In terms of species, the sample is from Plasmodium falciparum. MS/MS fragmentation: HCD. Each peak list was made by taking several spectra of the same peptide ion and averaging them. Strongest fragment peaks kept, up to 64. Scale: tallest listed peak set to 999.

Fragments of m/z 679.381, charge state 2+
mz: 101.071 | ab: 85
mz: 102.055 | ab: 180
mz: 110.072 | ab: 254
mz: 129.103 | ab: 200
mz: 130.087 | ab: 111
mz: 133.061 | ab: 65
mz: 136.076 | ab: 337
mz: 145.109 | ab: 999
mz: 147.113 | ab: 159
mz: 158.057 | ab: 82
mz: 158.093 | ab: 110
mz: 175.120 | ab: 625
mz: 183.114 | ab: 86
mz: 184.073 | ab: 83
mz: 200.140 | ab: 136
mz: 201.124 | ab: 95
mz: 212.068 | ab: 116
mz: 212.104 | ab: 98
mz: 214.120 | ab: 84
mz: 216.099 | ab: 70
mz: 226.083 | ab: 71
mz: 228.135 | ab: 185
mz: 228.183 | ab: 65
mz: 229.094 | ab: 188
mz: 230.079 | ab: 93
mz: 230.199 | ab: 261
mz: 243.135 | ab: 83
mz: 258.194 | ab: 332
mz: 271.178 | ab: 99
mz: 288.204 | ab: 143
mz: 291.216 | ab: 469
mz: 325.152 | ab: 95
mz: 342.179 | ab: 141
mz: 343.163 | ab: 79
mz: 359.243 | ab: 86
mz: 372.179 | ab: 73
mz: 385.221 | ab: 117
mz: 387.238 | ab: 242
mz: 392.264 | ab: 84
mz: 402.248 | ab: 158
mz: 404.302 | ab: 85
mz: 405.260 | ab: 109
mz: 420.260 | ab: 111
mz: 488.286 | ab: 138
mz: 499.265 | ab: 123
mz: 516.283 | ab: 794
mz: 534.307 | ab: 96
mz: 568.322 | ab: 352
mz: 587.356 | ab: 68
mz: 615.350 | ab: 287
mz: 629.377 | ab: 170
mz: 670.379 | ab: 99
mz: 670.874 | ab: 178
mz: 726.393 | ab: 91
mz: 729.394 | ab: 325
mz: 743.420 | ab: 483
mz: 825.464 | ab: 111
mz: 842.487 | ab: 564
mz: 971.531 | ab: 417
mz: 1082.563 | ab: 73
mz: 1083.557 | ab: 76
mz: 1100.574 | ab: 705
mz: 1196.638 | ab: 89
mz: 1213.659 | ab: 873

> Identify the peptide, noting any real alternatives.
(itraq4)-LEEVNLNNIR
Chance of being right: 99%

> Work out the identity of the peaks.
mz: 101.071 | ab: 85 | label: ?
mz: 102.055 | ab: 180 | label: imm E
mz: 110.072 | ab: 254 | label: ?
mz: 129.103 | ab: 200 | label: ?
mz: 130.087 | ab: 111 | label: ?
mz: 133.061 | ab: 65 | label: ?
mz: 136.076 | ab: 337 | label: ?
mz: 145.109 | ab: 999 | label: cleaved tag
mz: 147.113 | ab: 159 | label: ?
mz: 158.057 | ab: 82 | label: ?
mz: 158.093 | ab: 110 | label: y1-NH3
mz: 175.120 | ab: 625 | label: y1
mz: 183.114 | ab: 86 | label: ?
mz: 184.073 | ab: 83 | label: ?
mz: 200.140 | ab: 136 | label: internal NL-CO
mz: 201.124 | ab: 95 | label: ?
mz: 212.068 | ab: 116 | label: ?
mz: 212.104 | ab: 98 | label: ?
mz: 214.120 | ab: 84 | label: internal VN
mz: 216.099 | ab: 70 | label: ?
mz: 226.083 | ab: 71 | label: ?
mz: 228.135 | ab: 185 | label: internal NL
mz: 228.183 | ab: 65 | label: ?
mz: 229.094 | ab: 188 | label: internal NN
mz: 230.079 | ab: 93 | label: ?
mz: 230.199 | ab: 261 | label: a1
mz: 243.135 | ab: 83 | label: ?
mz: 258.194 | ab: 332 | label: b1
mz: 271.178 | ab: 99 | label: y2-NH3
mz: 288.204 | ab: 143 | label: y2
mz: 291.216 | ab: 469 | label: ?
mz: 325.152 | ab: 95 | label: internal EVN-H2O
mz: 342.179 | ab: 141 | label: internal NLN
mz: 343.163 | ab: 79 | label: internal EVN
mz: 359.243 | ab: 86 | label: a2
mz: 372.179 | ab: 73 | label: ?
mz: 385.221 | ab: 117 | label: y3-NH3
mz: 387.238 | ab: 242 | label: b2
mz: 392.264 | ab: 84 | label: ?
mz: 402.248 | ab: 158 | label: y3
mz: 404.302 | ab: 85 | label: ?
mz: 405.260 | ab: 109 | label: ?
mz: 420.260 | ab: 111 | label: ?
mz: 488.286 | ab: 138 | label: a3
mz: 499.265 | ab: 123 | label: y4-NH3
mz: 516.283 | ab: 794 | label: b3
mz: 534.307 | ab: 96 | label: ?
mz: 568.322 | ab: 352 | label: ?
mz: 587.356 | ab: 68 | label: a4
mz: 615.350 | ab: 287 | label: b4
mz: 629.377 | ab: 170 | label: y5
mz: 670.379 | ab: 99 | label: p-H2O++
mz: 670.874 | ab: 178 | label: p-NH3++
mz: 726.393 | ab: 91 | label: y6-NH3
mz: 729.394 | ab: 325 | label: b5
mz: 743.420 | ab: 483 | label: y6
mz: 825.464 | ab: 111 | label: ?
mz: 842.487 | ab: 564 | label: ?
mz: 971.531 | ab: 417 | label: y8
mz: 1082.563 | ab: 73 | label: y9-H2O
mz: 1083.557 | ab: 76 | label: y9-NH3
mz: 1100.574 | ab: 705 | label: y9
mz: 1196.638 | ab: 89 | label: ?
mz: 1213.659 | ab: 873 | label: ?

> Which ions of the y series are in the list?
y1, y2, y3, y5, y6, y8 and y9.